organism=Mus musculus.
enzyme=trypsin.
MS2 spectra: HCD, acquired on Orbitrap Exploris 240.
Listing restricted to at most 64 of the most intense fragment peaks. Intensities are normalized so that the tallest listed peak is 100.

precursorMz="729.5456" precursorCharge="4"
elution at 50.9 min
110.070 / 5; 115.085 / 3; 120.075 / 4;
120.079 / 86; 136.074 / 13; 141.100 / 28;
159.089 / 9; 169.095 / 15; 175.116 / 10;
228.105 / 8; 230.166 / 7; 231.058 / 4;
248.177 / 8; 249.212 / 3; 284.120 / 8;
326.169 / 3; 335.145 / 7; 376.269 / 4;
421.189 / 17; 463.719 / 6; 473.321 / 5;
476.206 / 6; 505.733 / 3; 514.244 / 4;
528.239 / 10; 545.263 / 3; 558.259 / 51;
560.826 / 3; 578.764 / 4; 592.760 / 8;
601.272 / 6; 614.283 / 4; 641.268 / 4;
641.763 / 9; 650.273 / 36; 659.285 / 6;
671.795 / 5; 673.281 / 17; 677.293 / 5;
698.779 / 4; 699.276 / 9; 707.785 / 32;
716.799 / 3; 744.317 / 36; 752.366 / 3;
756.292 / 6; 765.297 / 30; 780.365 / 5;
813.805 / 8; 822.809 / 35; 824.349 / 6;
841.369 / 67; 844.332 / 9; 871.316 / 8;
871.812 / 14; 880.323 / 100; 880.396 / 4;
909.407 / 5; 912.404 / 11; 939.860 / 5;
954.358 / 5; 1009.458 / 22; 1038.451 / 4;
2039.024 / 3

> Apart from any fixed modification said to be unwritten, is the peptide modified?
None to report.

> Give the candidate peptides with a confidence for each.
1. RSYSRFEEEDDDDDFPAPADGYYR: confident, 99%

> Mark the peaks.
m/z 880.323: b14^2
m/z 120.079: imm. F
m/z 841.369: y7
m/z 558.259: y4
m/z 744.317: y6
m/z 650.273: b10^2
m/z 822.809: b13^2
m/z 707.785: b11^2
m/z 765.297: b12^2
m/z 141.100: int(PA-CO)
m/z 1009.458: y9
m/z 673.281: y5
m/z 421.189: y7^2
m/z 169.095: int(PA)
m/z 871.812: b14-NH3^2
m/z 136.074: imm. Y
m/z 912.404: y8
m/z 528.239: b8^2
m/z 175.116: y1
m/z 641.763: b10-NH3^2
m/z 699.276: b11-NH3^2
m/z 871.316: b14-H2O^2
m/z 592.760: b9^2
m/z 284.120: int(PAD)
m/z 813.805: b13-H2O^2
m/z 824.349: y7-NH3
m/z 756.292: b12-H2O^2
m/z 463.719: b7^2
m/z 909.407: b7-NH3
m/z 780.365: b6-NH3
m/z 231.058: int(DD)
m/z 1038.451: b8-NH3
m/z 698.779: b11-H2O^2
m/z 641.268: b10-H2O^2
m/z 578.764: y10^2